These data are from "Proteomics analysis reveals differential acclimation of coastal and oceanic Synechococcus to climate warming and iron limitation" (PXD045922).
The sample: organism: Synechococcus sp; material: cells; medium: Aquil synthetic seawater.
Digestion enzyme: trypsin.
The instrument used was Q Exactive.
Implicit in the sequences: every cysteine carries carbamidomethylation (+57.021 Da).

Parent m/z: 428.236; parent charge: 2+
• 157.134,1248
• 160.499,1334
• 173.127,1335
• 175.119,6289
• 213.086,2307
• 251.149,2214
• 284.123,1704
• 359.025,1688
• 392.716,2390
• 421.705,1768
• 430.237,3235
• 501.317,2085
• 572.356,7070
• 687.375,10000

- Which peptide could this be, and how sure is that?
  APDAAAALR
Match confidence: confident, 99%
Other candidates: nothing close

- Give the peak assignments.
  {"175.12": "y1 +R", "501.32": "y5", "572.36": "y6 +A", "687.38": "y7 +D", "392.72": "y8 2+ +P", "284.12": "b3 +APD", "213.09": "internal PD"}

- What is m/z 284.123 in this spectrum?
  The ion b3 accounts for m/z 284.123: the first 3 residues (APD), charge 1+.